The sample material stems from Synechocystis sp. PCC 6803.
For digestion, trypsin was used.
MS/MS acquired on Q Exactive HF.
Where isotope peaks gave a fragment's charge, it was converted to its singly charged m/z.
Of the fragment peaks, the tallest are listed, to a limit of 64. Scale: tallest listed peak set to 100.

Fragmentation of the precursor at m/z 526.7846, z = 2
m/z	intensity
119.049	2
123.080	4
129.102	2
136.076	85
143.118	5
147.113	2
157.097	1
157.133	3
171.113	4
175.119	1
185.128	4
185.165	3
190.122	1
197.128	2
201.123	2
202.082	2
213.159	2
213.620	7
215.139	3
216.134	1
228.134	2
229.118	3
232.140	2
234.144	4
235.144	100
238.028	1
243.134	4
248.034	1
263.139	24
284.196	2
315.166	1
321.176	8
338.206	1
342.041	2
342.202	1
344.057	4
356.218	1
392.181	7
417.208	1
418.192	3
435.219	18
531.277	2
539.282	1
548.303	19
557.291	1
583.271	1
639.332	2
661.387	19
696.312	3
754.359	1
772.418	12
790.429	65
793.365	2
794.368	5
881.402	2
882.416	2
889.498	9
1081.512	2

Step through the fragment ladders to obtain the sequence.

The uncharged mass of the precursor at m/z 526.7846 (2+) is 1051.555 Da.

For the y series, read from the C-terminus and start from water plus a proton (19.018):
y1 147.113: +128.095 = K
y2 234.144: +87.031 = S
y3 321.176: +87.032 = S
y4 435.219: +114.043 = N
y5 548.303: +113.084 = L/I
y6 661.387: +113.084 = L/I
y7 790.429: +129.042 = E
y8 889.498: +99.069 = V
Step from the last y ion to MH+: 163.06 = Y

b ladder, read from the N-terminal end, beginning with a proton (1.007):
b2 263.139: +262.132 = a gap, perhaps V + Y
b3 392.181: +129.042 = E

The matched sequence, YVEIINSSK, has a theoretical mass of 1051.555 Da. The ladders do not distinguish L from I.

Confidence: 0.99
Ions assigned:
- a2, 235.144
- Y immonium, 136.076
- y7, 790.429
- b2, 263.139
- y5, 548.303
- y6, 661.387
- y4, 435.219
- y7-H2O, 772.418
- y8, 889.498
- y3, 321.176
- b3, 392.181
- y2, 234.144
- internal EI, 243.134
- y4-NH3, 418.192
- internal VE, 229.118
- internal EI-CO, 215.139
- internal NS, 202.082
- internal IN, 228.134
- internal VE-CO, 201.123
- y1, 147.113
- y1-H2O, 129.102
- y5-NH3, 531.277
- internal EII, 356.218
- internal EII-H2O, 338.206
- y4-H2O, 417.208
- y2-H2O, 216.134
- internal VEI, 342.202
- internal INS, 315.166